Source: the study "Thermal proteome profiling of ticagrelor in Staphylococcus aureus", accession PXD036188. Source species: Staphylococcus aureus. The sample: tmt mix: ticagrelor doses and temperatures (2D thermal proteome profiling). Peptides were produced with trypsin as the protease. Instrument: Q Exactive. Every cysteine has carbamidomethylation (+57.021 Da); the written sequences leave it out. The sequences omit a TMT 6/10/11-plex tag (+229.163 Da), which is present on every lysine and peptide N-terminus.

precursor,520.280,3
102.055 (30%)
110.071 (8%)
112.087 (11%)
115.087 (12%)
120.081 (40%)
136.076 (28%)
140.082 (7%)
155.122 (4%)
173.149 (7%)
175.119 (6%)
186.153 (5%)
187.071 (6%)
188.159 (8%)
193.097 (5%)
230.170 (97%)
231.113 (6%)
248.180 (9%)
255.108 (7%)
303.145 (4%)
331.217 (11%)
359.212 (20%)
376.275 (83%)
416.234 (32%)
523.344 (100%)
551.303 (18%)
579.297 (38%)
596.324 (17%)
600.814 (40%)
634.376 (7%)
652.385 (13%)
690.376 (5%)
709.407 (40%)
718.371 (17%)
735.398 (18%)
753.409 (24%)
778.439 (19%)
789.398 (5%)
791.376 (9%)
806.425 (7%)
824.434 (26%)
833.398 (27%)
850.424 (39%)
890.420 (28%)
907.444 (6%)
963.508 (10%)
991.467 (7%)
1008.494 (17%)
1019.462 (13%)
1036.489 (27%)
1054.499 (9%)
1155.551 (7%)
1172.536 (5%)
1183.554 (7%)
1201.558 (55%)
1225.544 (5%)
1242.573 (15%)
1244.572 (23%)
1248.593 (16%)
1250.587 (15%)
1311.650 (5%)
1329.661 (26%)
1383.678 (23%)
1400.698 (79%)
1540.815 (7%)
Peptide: EGYRDGEFK
Confidence in the match: very high
Mods: only the fixed ones
Formula: C64[13C]8H109N15[15N]2O21
Intensity explained: 65%
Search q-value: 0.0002
Stretches of unproven order: none
Assigned peaks:
- 102.055: immonium E
- 112.087: immonium R-17
- 120.081: immonium F
- 136.076: immonium Y
- 187.071: internal-GE
- 230.170: tag ion
- 331.217: a1
- 359.212: b1
- 376.275: y1
- 416.234: b2
- 523.344: y2
- 551.303: a3
- 579.297: b3
- 600.814: y8(2+)
- 634.376: y3-18
- 652.385: y3
- 709.407: y4
- 718.371: b4-17
- 735.398: b4
- 806.425: y5-18
- 824.434: y5
- 833.398: b5-17
- 850.424: b5
- 890.420: b6-17
- 907.444: b6
- 963.508: y6-17
- 1008.494: a7
- 1019.462: b7-17
- 1036.489: b7
- 1183.554: b8